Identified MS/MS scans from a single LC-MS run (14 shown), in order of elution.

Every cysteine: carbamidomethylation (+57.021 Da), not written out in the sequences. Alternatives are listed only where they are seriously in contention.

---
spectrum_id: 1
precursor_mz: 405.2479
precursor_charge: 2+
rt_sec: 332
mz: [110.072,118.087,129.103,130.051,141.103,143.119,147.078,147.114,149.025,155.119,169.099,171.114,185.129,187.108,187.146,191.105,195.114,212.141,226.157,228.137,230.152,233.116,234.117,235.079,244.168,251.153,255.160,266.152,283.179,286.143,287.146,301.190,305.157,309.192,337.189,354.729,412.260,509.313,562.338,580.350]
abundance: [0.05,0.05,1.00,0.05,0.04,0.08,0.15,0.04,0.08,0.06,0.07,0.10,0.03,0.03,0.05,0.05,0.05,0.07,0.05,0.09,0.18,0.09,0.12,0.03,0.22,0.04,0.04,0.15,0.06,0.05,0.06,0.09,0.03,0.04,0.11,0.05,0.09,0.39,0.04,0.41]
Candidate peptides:
1. TKAPPAPK (99%)
Explained peaks: {"y1-H2O": 129.103, "y1": 147.114, "b2-H2O": 212.141, "y2-H2O": 226.157, "b2": 230.152, "y2": 244.168, "y5^2": 255.160, "internal-APP": 266.152, "b3-H2O": 283.179, "b3": 301.190, "internal-APPA": 337.189, "y7^2": 354.729, "y4": 412.260, "y5": 509.313, "y6": 580.350}

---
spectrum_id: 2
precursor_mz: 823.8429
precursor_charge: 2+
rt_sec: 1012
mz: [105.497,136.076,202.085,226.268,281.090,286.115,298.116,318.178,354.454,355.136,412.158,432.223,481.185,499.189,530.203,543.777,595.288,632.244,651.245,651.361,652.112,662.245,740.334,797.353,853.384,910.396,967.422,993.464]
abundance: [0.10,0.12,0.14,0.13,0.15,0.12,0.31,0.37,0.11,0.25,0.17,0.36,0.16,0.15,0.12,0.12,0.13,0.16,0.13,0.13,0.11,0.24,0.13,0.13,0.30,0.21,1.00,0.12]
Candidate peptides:
1. SGGGGGGSYGGGGGSYNGGGK (90%)
Explained peaks: {"imm Y": 136.076, "b3": 202.085, "internal-NGGG": 286.115, "b5-H2O": 298.116, "y4": 318.178, "b6-H2O": 355.136, "b7-H2O": 412.158, "y5": 432.223, "b8-H2O": 499.189, "y6": 595.288, "b9-H2O": 662.245, "y10": 853.384, "y11": 910.396, "y12": 967.422}

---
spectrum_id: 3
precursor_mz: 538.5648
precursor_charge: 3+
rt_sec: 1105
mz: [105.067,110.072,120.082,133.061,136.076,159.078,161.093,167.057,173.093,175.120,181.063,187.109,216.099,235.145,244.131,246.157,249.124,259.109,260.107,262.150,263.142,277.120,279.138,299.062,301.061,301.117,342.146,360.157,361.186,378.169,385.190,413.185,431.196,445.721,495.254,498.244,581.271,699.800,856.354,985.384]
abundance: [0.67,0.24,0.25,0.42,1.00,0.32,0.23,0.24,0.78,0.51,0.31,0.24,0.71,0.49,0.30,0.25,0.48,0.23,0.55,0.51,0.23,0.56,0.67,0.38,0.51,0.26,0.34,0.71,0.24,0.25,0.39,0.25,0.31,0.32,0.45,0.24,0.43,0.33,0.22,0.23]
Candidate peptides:
1. SQANDLEENDHGER (90%)
Explained peaks: {"imm H": 110.072, "y1": 175.120, "b2": 216.099, "y3": 361.186, "y4": 498.244, "y12^2": 699.800, "y7": 856.354}

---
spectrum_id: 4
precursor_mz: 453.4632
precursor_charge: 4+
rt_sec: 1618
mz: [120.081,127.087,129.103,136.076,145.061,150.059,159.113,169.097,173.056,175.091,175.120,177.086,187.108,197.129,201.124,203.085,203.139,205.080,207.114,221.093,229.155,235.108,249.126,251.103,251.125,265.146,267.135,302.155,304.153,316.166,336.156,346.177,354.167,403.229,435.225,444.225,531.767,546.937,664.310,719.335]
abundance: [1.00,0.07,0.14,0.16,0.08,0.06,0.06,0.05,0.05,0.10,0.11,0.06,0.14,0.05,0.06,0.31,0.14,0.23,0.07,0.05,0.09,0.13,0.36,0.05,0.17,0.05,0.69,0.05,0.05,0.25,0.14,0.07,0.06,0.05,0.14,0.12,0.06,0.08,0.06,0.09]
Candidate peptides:
1. DGSGREFGTGKDSNLDR (90%)
Explained peaks: {"imm F": 120.081, "a2": 145.061, "b2": 173.056, "y1": 175.120, "y8^3": 302.155, "y3": 403.229, "y10^2": 531.767, "y15^3": 546.937, "y6": 719.335}

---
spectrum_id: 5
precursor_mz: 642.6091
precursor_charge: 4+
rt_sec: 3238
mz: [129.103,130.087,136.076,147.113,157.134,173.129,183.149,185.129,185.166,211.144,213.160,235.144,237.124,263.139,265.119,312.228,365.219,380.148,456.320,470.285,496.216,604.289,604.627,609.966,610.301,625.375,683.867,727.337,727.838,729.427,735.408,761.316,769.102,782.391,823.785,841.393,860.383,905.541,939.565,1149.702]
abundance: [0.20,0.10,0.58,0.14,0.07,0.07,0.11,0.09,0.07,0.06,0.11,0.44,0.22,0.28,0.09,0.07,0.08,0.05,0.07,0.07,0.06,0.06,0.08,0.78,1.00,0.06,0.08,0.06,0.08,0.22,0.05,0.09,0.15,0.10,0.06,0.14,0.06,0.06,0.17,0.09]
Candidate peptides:
1. VYTGAEHPHVAQKPLPLPITDRK (90%)
Explained peaks: {"y1-H2O": 129.103, "y1-NH3": 130.087, "imm Y": 136.076, "y1": 147.113, "a2": 235.144, "b2": 263.139, "y6^2": 365.219, "y8^2": 470.285, "y6": 729.427, "y21^3": 769.102, "y16^2": 905.541, "y8": 939.565, "y10": 1149.702}

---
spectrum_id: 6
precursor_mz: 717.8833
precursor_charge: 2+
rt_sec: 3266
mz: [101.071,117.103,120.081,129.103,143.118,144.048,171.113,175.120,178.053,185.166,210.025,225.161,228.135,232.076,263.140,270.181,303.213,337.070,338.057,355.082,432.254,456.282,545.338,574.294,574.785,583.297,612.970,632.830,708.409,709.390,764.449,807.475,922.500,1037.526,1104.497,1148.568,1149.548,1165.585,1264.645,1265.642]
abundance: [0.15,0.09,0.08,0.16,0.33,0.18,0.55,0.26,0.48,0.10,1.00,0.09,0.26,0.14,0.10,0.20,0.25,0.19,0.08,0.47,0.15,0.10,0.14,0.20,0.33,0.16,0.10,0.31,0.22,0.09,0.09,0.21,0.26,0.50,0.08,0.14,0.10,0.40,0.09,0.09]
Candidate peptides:
1. GLVQDDVYLEKR (99%)
Explained peaks: {"imm Q": 101.071, "a2": 143.118, "b2": 171.113, "y1": 175.120, "internal-VQ": 228.135, "internal-VY": 263.140, "b3": 270.181, "y2": 303.213, "y3": 432.254, "y4": 545.338, "y9-H2O^2": 574.294, "y9-NH3^2": 574.785, "y9^2": 583.297, "y10^2": 632.830, "y5": 708.409, "y6": 807.475, "y7": 922.500, "y8": 1037.526, "y9-NH3": 1148.568, "y9": 1165.585, "y10": 1264.645, "y10 iso1": 1265.642}

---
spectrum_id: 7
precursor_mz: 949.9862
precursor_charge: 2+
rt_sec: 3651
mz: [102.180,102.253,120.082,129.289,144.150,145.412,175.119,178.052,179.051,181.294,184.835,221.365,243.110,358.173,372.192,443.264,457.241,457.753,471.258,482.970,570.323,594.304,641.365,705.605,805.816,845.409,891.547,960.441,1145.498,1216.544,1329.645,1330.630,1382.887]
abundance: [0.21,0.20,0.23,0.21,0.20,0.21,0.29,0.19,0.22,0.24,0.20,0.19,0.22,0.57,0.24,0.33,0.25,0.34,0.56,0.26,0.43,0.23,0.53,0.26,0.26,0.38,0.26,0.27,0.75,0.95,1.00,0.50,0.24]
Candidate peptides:
1. IGSNVVIANADNVQEAER (90%)
Explained peaks: {"y1": 175.119, "y3-NH3": 358.173, "b4": 372.192, "a5": 443.264, "b5": 471.258, "b6": 570.323, "y7": 845.409, "y8": 960.441, "y10": 1145.498, "y11": 1216.544, "y12": 1329.645}

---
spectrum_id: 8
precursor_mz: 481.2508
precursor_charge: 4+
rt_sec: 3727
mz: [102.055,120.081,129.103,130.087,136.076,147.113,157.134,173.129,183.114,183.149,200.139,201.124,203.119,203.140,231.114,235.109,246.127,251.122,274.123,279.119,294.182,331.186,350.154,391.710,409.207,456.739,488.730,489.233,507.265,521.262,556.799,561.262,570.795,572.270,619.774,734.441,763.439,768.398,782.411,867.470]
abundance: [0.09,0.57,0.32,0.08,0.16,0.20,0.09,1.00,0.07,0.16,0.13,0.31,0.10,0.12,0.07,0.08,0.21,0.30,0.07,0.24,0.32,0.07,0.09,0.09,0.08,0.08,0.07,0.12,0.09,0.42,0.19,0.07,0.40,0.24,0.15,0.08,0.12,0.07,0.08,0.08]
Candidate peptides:
1. CLKEGRPAEVPIYDFK (99%)
Explained peaks: {"imm E": 102.055, "imm F": 120.081, "y1-H2O": 129.103, "y1-NH3": 130.087, "imm Y": 136.076, "y1": 147.113, "a2": 246.127, "b2": 274.123, "y2": 294.182, "y6^2": 391.710, "y3": 409.207, "b8^2": 456.739, "internal-PIYD": 489.233, "b9^2": 521.262, "b10^2": 570.795, "y4": 572.270, "y6": 782.411}

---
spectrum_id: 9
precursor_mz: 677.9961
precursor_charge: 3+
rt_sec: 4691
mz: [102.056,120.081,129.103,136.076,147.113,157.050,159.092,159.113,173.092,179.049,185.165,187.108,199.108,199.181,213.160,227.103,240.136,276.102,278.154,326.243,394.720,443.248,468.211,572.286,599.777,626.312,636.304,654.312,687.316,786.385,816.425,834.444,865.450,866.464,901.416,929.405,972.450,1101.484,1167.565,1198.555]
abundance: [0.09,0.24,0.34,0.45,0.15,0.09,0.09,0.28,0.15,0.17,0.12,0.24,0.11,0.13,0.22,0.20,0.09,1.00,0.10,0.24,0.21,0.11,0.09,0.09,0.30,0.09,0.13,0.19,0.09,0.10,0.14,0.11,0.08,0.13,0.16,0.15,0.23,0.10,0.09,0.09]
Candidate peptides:
1. EKDKGIYPEADVDFFMK (99%)
Explained peaks: {"a1": 102.056, "imm F": 120.081, "y1-H2O": 129.103, "imm Y": 136.076, "y1": 147.113, "b2-H2O": 240.136, "y2": 278.154, "y4": 572.286, "y10^2": 599.777, "y5": 687.316, "y6": 786.385, "b7-H2O": 816.425, "b7": 834.444, "y7": 901.416, "y8": 972.450, "y9": 1101.484, "y10": 1198.555}

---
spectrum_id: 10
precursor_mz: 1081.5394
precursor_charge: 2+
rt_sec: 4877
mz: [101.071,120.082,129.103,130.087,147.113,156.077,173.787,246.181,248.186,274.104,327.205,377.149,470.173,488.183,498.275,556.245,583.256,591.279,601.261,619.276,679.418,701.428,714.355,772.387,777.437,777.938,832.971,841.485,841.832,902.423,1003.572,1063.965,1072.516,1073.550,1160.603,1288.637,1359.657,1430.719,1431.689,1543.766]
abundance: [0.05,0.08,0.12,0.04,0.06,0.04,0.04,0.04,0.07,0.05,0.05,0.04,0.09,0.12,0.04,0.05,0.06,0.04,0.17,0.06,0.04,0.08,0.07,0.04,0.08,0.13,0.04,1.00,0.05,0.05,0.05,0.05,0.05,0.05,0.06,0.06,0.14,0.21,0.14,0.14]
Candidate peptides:
1. ESGMTIIAAEDLDDAAKNAVK (90%)
Explained peaks: {"y1-H2O": 129.103, "y1-NH3": 130.087, "y1": 147.113, "y2": 246.181, "b3": 274.104, "internal-SGMT": 377.149, "b5-H2O": 488.183, "a6": 591.279, "b6-H2O": 601.261, "b6": 619.276, "y7": 701.428, "b7-H2O": 714.355, "y15^2": 772.387, "prec-H2O^2": 1072.516, "y12": 1288.637, "y13": 1359.657, "y14": 1430.719, "y15": 1543.766}

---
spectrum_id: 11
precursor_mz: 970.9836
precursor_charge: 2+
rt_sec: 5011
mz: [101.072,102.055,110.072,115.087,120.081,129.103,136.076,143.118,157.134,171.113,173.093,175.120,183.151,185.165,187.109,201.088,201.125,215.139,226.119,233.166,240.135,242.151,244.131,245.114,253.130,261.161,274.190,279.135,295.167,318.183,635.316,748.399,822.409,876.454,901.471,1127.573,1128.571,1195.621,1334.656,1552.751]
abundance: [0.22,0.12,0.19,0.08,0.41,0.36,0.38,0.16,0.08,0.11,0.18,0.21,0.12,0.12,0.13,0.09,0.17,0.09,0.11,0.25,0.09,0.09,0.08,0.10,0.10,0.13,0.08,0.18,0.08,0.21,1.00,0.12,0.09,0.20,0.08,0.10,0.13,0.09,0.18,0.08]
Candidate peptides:
1. FIGASMGSSNLQIPSFER (90%)
Explained peaks: {"imm Q": 101.072, "imm E": 102.055, "imm F": 120.081, "internal-IG-CO": 143.118, "internal-IG": 171.113, "y1": 175.120, "a2": 233.166, "internal-LQ": 242.151, "b2": 261.161, "b3": 318.183, "y5": 635.316, "y6": 748.399, "y7": 876.454, "y12": 1334.656, "y14": 1552.751}

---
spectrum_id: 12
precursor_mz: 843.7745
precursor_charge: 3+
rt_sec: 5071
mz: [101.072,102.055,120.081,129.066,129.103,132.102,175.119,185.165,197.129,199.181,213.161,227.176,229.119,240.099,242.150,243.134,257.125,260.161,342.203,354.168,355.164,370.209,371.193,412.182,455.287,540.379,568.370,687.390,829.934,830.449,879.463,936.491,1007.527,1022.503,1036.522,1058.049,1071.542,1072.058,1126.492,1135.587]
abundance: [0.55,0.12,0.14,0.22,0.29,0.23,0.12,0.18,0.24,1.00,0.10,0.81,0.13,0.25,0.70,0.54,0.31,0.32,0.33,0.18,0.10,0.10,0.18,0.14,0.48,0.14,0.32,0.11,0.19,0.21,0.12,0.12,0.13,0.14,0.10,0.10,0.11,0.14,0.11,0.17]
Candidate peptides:
1. ILLDLIEECKKSDEVVEGAQQI (90%)
Explained peaks: {"imm Q": 101.072, "imm E": 102.055, "internal-GA": 129.066, "y1": 132.102, "a2": 199.181, "b2": 227.176, "internal-LD": 229.119, "y2-H2O": 242.150, "y2-NH3": 243.134, "internal-QQ": 257.125, "y2": 260.161, "internal-LLD": 342.203, "y3-H2O": 370.209, "y3-NH3": 371.193, "b4": 455.287, "a5": 540.379, "b5": 568.370, "b17^2": 1007.527, "b20^2": 1135.587}

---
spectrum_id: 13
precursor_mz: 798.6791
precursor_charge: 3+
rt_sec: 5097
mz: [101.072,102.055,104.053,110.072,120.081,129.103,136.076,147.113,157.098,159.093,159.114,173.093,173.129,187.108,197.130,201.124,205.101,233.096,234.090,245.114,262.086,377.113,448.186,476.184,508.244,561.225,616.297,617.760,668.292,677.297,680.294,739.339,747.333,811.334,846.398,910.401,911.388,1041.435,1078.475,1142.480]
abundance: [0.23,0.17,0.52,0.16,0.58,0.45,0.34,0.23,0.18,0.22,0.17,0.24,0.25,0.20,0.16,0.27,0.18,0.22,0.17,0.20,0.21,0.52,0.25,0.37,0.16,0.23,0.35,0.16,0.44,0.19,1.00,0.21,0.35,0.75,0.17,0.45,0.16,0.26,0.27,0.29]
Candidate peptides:
1. CTDVSSTVDSSLTMVMGDDM(ox)VK (90%)
Explained peaks: {"imm M": 104.053, "y1-H2O": 129.103, "y1": 147.113, "internal-VS-CO": 159.114, "internal-TV-CO": 173.129, "internal-VS": 187.108, "internal-TV": 201.124, "internal-TM-CO": 205.101, "internal-TM": 233.096, "a2": 234.090, "b2": 262.086, "b3": 377.113, "a4": 448.186, "b4": 476.184, "y4": 508.244, "y6-CH4SO": 616.297, "y6": 680.294, "y7-CH4SO": 747.333, "y7": 811.334, "y8": 910.401, "y9": 1041.435}

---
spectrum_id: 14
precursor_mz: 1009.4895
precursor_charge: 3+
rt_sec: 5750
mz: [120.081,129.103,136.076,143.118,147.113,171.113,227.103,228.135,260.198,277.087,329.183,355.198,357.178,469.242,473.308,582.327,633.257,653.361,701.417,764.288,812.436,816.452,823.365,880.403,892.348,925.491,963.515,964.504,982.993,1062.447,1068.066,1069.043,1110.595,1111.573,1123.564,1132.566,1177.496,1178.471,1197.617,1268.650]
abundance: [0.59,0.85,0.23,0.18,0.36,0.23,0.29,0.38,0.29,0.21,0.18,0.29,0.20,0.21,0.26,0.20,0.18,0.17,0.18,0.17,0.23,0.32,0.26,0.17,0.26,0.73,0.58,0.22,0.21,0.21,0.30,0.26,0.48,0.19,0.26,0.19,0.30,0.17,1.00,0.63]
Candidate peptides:
1. LGGEM(ox)EMQGIDPEKNLASFFDEVNVIK (85%)
2. LGGEMEM(ox)QGIDPEKNLASFFDEVNVIK (15%)
Positional isomers that this scan does not fully resolve.
Explained peaks (top candidate): {"imm F": 120.081, "y1-H2O": 129.103, "a2": 143.118, "y1": 147.113, "b2": 171.113, "internal-PE": 227.103, "b3": 228.135, "y2": 260.198, "internal-EM(ox)": 277.087, "a4": 329.183, "internal-PEK": 355.198, "b4": 357.178, "internal-PEKN": 469.242, "y4": 473.308, "internal-PEKNL": 582.327, "b6": 633.257, "internal-PEKNLA": 653.361, "y6": 701.417, "b7": 764.288, "y14^2": 812.436, "y7": 816.452, "b15^2": 823.365, "b8": 892.348, "y16^2": 925.491, "y8": 963.515, "y17^2": 982.993, "b10": 1062.447, "y19^2": 1068.066, "y9": 1110.595, "y20-NH3^2": 1123.564, "b11": 1177.496, "y10": 1197.617, "y11": 1268.650}

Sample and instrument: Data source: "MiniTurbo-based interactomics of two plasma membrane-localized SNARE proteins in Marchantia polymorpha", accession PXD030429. The sample comes from Marchantia polymorpha. Protease for the digest: trypsin. MS/MS on Q Exactive, fragmentation by HCD.